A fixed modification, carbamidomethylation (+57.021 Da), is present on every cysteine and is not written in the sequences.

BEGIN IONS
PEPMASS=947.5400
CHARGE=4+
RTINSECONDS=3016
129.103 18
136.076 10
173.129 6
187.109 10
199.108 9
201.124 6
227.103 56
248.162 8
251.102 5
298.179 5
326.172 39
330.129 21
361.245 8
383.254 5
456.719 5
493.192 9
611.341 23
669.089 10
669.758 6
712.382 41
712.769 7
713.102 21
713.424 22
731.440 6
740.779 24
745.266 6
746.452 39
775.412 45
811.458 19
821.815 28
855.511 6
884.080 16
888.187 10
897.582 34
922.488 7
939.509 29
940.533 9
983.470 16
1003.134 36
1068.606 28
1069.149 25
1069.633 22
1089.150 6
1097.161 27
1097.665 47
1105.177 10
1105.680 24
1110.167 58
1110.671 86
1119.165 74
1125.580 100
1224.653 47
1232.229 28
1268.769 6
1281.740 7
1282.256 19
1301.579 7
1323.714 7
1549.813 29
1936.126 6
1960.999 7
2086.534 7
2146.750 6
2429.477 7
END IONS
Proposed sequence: TVIPRKVVGKFSIRLVPNMTPEVVGEQVTSYLTK with an M+1 precursor, very likely
Modifications: none; Calculated mass: 3785.1277 Da; Matched intensity: 68%; Source protein: Cytosolic non-specific dipeptidase (CNDP2, Q96KP4); Position in protein: 330-363
Explained peaks: y(1)-H2O = 129.103; imm(Y) = 136.076; a(2) = 173.129; TP internal = 199.108; b(2) = 201.124; PE internal = 227.103; y(2) = 248.162; SY internal = 251.102; PEV internal = 326.172; y(3) = 361.245; y(5) = 611.341; b(18)+++ = 669.089; y(6) = 712.382; b(19)+++ = 712.769; b(19)+++ M+1 = 713.102; b(20)+++ = 746.452; y(14)++ = 775.412; y(7) = 811.458; b(22)+++ = 821.815; b(16)++ = 897.582; y(8)-NH3 = 922.488; y(8) = 939.509; b(18)++ = 1003.134; b(20)-H2O++ = 1110.167; b(20)-NH3++ = 1110.671; b(20)++ = 1119.165; y(10) = 1125.580; y(11) = 1224.653; b(22)++ = 1232.229; b(23)++ = 1281.740; y(12) = 1323.714; y(14) = 1549.813

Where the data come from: Sample: Homo sapiens. Proteolysis was carried out with trypsin. Peptide fragmentation: HCD.